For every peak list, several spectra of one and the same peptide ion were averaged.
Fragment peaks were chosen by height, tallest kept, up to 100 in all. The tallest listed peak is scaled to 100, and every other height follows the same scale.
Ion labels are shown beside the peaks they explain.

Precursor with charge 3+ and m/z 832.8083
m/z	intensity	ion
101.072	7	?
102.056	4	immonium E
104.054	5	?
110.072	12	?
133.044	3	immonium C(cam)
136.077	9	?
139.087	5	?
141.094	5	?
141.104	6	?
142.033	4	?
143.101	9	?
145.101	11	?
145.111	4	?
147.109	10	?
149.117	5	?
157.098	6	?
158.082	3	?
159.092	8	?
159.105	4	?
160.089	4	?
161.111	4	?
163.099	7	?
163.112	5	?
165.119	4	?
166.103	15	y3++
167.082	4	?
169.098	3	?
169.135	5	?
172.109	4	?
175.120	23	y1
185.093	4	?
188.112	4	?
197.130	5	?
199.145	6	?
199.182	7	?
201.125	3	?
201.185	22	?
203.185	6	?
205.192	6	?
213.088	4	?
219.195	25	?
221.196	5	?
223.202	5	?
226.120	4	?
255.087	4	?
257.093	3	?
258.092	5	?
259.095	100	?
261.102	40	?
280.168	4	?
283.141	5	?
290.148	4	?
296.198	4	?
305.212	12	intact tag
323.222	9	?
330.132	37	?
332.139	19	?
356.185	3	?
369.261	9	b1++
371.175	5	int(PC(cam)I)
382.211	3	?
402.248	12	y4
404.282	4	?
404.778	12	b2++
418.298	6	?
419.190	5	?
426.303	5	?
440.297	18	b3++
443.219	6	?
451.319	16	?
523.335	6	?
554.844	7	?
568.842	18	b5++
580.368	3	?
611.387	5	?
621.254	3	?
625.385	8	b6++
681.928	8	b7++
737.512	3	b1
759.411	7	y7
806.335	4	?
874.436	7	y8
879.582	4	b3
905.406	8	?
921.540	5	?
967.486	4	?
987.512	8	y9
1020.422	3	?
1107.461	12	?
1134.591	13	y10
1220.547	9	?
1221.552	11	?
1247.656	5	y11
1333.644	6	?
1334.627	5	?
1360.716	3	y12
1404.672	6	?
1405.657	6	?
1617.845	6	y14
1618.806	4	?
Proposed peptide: (itraq8)-K(itraq8)AAPC(cam)IIFIDEIDAVGR - 99%
Modifications: an iTRAQ 8-plex tag on the N-terminus, an iTRAQ 8-plex tag on K1 and carbamidomethylation on C5 | Formula: C98[13C]14H186N28[15N]2O31S | Theoretical neutral mass: 2495.4031 Da | Matched intensity: 24% | Bond coverage: 12 of 16 | Source protein: ATP-dependent zinc metalloprotease FtsH (ftsH, P0AAI3) | Species: Escherichia coli | Stretches of unproven order: P4-C5, E11-D13, V15-G16

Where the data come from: The sample comes from Escherichia coli. Precursors were fragmented using HCD.